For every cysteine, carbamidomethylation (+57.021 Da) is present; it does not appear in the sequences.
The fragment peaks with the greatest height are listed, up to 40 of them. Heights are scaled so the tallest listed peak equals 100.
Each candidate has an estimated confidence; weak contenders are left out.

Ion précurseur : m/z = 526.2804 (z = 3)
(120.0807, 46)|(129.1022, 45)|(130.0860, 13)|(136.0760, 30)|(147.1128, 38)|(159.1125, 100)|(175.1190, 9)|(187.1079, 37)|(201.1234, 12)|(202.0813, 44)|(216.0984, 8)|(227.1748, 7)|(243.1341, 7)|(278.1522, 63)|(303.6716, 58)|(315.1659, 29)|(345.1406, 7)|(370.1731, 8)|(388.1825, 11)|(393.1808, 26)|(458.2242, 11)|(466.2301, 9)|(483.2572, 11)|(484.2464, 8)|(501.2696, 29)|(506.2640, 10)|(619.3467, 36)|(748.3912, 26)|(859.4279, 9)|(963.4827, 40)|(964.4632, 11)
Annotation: y1 147.1128, y2 278.1522, y3 393.1808, y4 506.2640, y5 619.3467, y6 748.3912, y8 963.4827, b2 187.1079, b4 388.1825, b5 501.2696, y1-H2O 129.1022, y1-NH3 130.0860, y7-NH3 859.4279, b4-H2O 370.1731, b5-H2O 483.2572, a2 159.1125, int. IS 201.1234, int. SN 202.0813, int. SQ 216.0984, int. LI 227.1748, int. EL 243.1341, int. SNL 315.1659, int. SQE 345.1406, int. ISQE 458.2242
Peptide matches:
- SVSNLISQELLDMK (confidence 99%)
PTMs: none | Precursor error: +1.0 ppm | Matched intensity: 79% | Cleavages seen: 10 of 13 | Observed mass: 1575.819 Da | Residues the ladder does not order: S1-V2, S3-N4, S7-Q8

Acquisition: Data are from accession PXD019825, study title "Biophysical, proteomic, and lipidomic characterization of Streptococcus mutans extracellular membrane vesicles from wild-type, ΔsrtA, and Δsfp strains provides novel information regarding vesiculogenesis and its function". Origin (species): Streptococcus mutans serotype C. Experimental condition: material: cytoplasmic membrane; medium: Terleckyj defined medium; genotype: wild type. Digestion enzyme: trypsin. Analysis was carried out on Q Exactive HF.